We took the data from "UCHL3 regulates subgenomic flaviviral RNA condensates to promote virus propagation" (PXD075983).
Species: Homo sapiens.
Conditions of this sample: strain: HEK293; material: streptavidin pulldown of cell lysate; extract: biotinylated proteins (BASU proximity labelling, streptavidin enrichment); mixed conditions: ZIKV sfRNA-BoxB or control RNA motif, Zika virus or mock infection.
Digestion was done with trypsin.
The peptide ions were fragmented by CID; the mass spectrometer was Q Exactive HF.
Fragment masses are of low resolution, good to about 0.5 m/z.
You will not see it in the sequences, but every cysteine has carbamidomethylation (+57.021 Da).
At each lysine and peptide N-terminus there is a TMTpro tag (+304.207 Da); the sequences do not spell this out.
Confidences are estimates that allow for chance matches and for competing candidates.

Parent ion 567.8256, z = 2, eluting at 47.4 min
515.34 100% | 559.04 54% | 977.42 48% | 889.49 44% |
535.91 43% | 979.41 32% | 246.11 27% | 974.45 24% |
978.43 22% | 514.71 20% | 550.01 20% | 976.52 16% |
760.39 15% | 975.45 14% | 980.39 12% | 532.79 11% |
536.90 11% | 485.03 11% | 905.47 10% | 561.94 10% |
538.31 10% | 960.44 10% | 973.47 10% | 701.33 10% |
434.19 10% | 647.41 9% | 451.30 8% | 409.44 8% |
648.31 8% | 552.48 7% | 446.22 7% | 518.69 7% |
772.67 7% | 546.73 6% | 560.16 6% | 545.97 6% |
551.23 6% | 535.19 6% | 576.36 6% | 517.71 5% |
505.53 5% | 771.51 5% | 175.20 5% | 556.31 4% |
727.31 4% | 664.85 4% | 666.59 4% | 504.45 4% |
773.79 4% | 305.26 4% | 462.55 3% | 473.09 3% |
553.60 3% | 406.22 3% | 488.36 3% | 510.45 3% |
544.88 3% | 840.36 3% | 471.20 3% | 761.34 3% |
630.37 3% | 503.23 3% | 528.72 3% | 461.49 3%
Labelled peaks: y1 +R at 175.20, y2 +A at 246.11, y6 at 630.37, y7 +A at 701.33, b1 +E at 434.19, b3 +AA at 576.36, b4 +A at 647.41, b5 +I at 760.39, b6 +E at 889.49, b7 +A at 960.44, y4-NH3 at 471.20, a1 at 406.22, precursor-H2O²⁺ at 559.04, b5 M+1 at 761.34
Leading candidate: EAAAIEAR
Confidence in the match: 99%
Modifications: only the fixed ones; Error: +0.1 ppm; Matched intensity: 26%; Cleavages seen: 7 of 7; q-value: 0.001; From protein: RIB43A-like with coiled-coils protein 1 (RIBC1, Q8N443); Protein positions: 12-19; Taxon: Homo sapiens; Order not shown by the fragments: none